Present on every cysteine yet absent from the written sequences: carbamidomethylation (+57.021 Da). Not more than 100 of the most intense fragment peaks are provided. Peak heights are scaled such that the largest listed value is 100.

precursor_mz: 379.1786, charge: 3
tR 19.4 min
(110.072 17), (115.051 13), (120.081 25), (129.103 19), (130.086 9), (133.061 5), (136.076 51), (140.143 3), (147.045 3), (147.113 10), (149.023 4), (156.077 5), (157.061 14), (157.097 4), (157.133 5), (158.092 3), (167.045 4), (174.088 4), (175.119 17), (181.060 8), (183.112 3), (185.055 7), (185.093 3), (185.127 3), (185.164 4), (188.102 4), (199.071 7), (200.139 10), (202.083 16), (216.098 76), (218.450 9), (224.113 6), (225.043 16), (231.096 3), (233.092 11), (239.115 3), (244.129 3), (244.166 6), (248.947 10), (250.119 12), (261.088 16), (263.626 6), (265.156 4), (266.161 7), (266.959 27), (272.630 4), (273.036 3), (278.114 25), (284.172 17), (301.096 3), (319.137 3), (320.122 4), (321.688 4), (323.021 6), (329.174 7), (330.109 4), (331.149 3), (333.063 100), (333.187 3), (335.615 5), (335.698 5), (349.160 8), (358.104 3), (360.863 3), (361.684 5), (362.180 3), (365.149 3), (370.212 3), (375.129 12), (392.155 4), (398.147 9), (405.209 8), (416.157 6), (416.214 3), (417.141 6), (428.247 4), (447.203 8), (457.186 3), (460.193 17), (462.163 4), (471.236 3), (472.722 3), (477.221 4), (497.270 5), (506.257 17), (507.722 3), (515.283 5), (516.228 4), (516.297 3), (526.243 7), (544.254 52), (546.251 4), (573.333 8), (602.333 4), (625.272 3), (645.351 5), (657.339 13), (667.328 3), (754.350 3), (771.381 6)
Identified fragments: 147.113 [y1 +K], 284.172 [y2 +H], 447.203 [y3 +M(diox)], 544.254 [y4 +P], 272.630 [y4²⁺], 657.339 [y5 +L], 329.174 [y5²⁺], 771.381 [y6 +N], 202.083 [b2 +SN], 365.149 [b3 +Y], 129.103 [y1-H2O], 130.086 [y1-NH3], 266.161 [y2-H2O], 526.243 [y4-H2O], 754.350 [y6-NH3], 516.228 [y8-NH3²⁺], 185.055 [b2-NH3], 462.163 [b4-NH3], 174.088 [a2], 392.155 [internal-NYN], 398.147 [internal-PM(diox)H], 110.072 [Imm-H], 136.076 [Imm-Y]
Interpretation: SNYNLPM(diox)HK (fairly confident, 90%)
Mods: dioxidation on M7
Formula: C48H74N14O16S
Calculated mass: 1134.5128 Da
Precursor mass error: +1.0 ppm
Bond coverage: 7 of 8
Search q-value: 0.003
Protein: Large ribosomal subunit protein uL4 (RPL4, P36578)
Position in protein: 275-283
Species: Homo sapiens
Residues whose order the peaks leave open: S1-N2

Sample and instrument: Biological source: Homo sapiens. Proteins were proteolysed with trypsin. Spectra were recorded on Q Exactive using HCD fragmentation.